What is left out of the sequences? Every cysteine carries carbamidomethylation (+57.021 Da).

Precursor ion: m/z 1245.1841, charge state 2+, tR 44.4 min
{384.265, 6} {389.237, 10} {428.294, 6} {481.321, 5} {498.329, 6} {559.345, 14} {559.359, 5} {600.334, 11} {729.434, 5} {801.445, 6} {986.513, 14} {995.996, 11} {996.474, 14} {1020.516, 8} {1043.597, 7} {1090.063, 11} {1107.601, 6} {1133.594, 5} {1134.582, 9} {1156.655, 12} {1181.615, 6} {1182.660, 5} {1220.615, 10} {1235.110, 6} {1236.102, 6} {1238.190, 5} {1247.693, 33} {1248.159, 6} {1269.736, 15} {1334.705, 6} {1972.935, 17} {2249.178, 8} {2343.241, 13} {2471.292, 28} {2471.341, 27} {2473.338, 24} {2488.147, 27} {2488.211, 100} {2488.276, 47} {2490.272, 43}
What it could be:
  KLAASEKSEVIISFPNSEGILEK: 0.90
PTMs: none; Calculated mass: 2488.3425 Da; Matched intensity: 19%; Observed mass: 2488.354 Da
Interpreted peaks: 384.265 [b4] | 389.237 [y3] | 559.345 [y5] | 600.334 [b6] | 986.513 [y9] | 1107.601 [b21^2] | 1133.594 [y10] | 1156.655 [b11] | 1220.615 [y11] | 1269.736 [b12] | 2343.241 [b22]

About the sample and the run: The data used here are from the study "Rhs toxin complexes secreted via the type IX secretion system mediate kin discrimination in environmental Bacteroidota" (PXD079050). Sample organism: Chryseobacterium nematophagum. The enzyme used for digestion was trypsin. The instrument used was timsTOF HT.